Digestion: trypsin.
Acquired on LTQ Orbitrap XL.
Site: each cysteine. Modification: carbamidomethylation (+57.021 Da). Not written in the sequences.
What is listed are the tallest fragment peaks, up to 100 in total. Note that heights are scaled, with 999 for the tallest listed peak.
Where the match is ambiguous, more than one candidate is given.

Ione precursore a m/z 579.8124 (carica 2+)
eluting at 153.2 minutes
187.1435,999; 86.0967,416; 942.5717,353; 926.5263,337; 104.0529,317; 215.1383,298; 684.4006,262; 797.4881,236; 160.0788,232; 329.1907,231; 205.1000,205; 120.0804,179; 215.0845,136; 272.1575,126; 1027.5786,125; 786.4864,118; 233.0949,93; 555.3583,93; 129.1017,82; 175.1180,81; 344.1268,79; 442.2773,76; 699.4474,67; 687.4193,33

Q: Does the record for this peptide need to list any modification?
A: None.

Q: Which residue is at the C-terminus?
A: It is arginine (R).

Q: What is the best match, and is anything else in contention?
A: MTELELLGPR (almost certain, 99%)

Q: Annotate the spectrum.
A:
175.12 → y1
329.19 → y3
442.28 → y4
555.36 → y5
684.40 → y6
797.49 → y7
926.53 → y8
1027.58 → y9
233.09 → b2
215.08 → b2-H2O
344.13 → b3-H2O
205.10 → a2
86.10 → imm. L/I
104.05 → imm. M

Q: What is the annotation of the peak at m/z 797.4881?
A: You are looking at y7 at m/z 797.4881, which corresponds to the last 7 residues (LELLGPR), charge 1+.

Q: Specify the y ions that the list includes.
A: y1, y3, y4, y5, y6, y7, y8 and y9.